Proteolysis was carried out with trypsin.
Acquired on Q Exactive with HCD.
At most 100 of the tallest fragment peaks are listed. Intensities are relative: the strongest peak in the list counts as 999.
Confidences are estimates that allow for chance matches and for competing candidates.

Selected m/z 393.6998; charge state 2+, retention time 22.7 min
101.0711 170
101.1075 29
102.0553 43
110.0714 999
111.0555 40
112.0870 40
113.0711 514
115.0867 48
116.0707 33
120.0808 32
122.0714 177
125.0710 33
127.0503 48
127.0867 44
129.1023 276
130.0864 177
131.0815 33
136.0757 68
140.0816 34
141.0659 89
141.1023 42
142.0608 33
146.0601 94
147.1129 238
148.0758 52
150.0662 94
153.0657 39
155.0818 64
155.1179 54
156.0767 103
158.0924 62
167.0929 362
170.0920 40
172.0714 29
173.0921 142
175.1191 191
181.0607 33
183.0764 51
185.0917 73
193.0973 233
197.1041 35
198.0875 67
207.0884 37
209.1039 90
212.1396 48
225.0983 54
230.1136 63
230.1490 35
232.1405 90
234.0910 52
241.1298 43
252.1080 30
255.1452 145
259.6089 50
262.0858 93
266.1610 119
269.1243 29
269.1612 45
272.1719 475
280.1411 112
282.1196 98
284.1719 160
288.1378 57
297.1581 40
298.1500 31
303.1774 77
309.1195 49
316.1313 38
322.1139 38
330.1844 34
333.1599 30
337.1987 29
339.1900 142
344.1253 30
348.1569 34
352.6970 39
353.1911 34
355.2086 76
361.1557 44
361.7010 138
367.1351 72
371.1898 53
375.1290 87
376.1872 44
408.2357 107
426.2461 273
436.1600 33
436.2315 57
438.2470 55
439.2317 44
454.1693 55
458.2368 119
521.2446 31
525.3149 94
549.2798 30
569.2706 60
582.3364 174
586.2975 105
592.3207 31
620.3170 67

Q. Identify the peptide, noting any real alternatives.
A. [Carbamidomethyl]-M[Oxidation]GVAAHK, fairly high, 90%

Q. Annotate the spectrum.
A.
Imm-K 101.1075
Imm-H 110.0714
y1-H2O 129.1023
y1-NH3 130.0864
y1 147.1129
b2-CH4SO 198.0875
a2 234.0910
b2 262.0858
y2-H2O 266.1610
int(AAH) 280.1411
y2 284.1719
b3-CH4SO 297.1581
a3 333.1599
y3-H2O 337.1987
y3 355.2086
b3 361.1557
parent-CH4SO++ 361.7010
y4-H2O 408.2357
y4 426.2461
b5-CH4SO 439.2317
y5 525.3149
y6 582.3364

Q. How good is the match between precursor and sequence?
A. The error is -0.5 ppm, given a calculated m/z of 393.7000.

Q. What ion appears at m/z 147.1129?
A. It is y1 at m/z 147.1129: the last residue (K), charge 1+.